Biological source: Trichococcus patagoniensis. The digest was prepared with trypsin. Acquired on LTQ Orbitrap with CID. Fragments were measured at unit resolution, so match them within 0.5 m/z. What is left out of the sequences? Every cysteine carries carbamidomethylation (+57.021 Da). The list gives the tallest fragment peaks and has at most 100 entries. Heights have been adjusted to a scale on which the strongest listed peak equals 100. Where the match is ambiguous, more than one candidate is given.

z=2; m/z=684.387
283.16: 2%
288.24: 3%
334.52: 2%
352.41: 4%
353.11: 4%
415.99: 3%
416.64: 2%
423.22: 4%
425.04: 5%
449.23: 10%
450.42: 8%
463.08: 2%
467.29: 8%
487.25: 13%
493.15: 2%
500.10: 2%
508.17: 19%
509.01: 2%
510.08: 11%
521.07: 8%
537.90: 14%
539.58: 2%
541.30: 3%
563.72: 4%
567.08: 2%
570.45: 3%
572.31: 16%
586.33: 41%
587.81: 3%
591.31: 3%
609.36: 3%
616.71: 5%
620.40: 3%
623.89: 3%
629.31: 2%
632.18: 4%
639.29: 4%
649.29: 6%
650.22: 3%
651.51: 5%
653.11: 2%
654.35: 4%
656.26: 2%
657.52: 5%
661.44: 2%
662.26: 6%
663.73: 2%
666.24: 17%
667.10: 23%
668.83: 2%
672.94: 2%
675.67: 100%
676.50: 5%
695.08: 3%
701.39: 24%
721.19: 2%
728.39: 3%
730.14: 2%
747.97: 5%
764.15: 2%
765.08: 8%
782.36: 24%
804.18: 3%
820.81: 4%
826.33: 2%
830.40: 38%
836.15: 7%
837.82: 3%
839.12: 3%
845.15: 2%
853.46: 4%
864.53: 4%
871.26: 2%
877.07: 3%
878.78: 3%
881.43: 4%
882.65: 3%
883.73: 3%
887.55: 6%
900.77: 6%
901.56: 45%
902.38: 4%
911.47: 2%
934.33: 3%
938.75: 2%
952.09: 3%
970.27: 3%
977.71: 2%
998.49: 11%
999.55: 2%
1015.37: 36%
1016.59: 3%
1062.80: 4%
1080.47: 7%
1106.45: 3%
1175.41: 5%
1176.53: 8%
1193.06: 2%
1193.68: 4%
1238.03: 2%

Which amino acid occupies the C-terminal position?
Arginine [R].

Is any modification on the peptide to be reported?
Yes, cyclisation to pyroglutamate on the N-terminus.

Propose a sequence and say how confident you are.
(pyro)-QLKNAEDVAKLR (almost certain)

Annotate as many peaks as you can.
y2 288.24, y4 487.25, y5 586.33, y6 701.39, y7 830.40, y8 901.56, y9 1015.37, y9++ 508.17, y10++ 572.31, b3 353.11, b4 467.29, b6 667.10, b7 782.36, b8 881.43, b10 1080.47, b11 1193.68, y9-NH3 998.49, b4-H2O 449.23, b6-H2O 649.29, b9-H2O 934.33, b11-NH3 1176.53, a5 510.08, p-H2O++ 675.67, y8 13C 902.38, y9-NH3 13C 999.55

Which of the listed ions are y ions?
y2, y4, y5, y6, y7, y8, y9 and y10.